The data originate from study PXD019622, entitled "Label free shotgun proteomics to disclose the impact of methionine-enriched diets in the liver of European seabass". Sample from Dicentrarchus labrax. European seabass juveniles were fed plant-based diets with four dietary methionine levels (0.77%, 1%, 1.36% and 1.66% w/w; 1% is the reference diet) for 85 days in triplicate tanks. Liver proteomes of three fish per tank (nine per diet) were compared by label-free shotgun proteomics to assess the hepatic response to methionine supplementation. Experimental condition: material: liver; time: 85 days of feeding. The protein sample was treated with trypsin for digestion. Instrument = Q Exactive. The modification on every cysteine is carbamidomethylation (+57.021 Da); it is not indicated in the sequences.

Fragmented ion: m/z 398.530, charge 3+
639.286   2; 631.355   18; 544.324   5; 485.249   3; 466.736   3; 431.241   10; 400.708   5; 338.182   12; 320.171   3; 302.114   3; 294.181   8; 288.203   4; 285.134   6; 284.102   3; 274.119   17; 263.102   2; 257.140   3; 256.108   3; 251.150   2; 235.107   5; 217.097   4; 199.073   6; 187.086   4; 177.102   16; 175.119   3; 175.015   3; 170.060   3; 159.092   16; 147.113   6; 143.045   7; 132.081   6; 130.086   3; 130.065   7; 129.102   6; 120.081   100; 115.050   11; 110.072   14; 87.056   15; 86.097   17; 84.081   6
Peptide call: GGFDWSLHFK, near certain
Calculated monoisotopic mass: 1192.5665 Da
Matched intensity: 82%
Cleavages seen: 7 of 9
What each peak is:
- 84.08: imm K-NH3
- 86.10: imm L/I
- 87.06: a2
- 110.07: imm H
- 115.05: b2
- 120.08: imm F
- 129.10: y1-H2O
- 130.09: y1-NH3
- 147.11: y1
- 159.09: imm W
- 235.11: FD-CO internal
- 251.15: LH internal
- 256.11: WS-H2O internal
- 257.14: HF-CO internal
- 263.10: FD internal
- 274.12: WS internal
- 285.13: HF internal
- 294.18: y2
- 302.11: DW internal
- 320.17: SLH-H2O internal
- 338.18: SLH internal
- 400.71: y6-NH3++
- 431.24: y3
- 466.74: y7++
- 485.25: SLHF internal
- 544.32: y4
- 631.36: y5